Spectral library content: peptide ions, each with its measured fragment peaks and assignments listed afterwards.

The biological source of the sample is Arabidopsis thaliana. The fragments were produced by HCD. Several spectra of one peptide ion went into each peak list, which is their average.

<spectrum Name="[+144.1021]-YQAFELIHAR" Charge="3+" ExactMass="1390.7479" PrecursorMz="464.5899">
<mzs>102.054 110.070 136.074 145.106 145.115 158.091 166.059 175.117 181.106 192.109 199.178 209.101 226.127 229.127 234.121 246.154 251.148 277.116 291.212 305.170 308.170 322.184 325.196 331.148 338.748 348.174 364.230 366.185 383.211 408.233 436.228 444.590 479.269 496.294 507.263 609.376 626.336 654.330 738.418 783.371</mzs>
<intensities>21 92 20 23 7 16 11 96 14 50 12 46 6 10 11 58 32 8 20 9 26 8 16 10 25 12 9 30 95 7 81 21 17 50 100 26 14 18 9 13</intensities>
<annotation>"Imm-E" "Imm-H" "Imm-Y" "cleaved tag" "" "y1-NH3" "" "y1" "internal-HA-CO" "y3++" "" "internal-HA" "" "y2-NH3" "" "y2" "internal-IH" "internal-FE" "" "" "b1" "internal-IHA" "" "" "" "" "internal-LIH" "y3-NH3" "y3" "a2" "b2" "" "a3" "y4" "b3" "y5" "a4" "b4" "y6" "b5"</annotation>
</spectrum>
Probability correct: 99%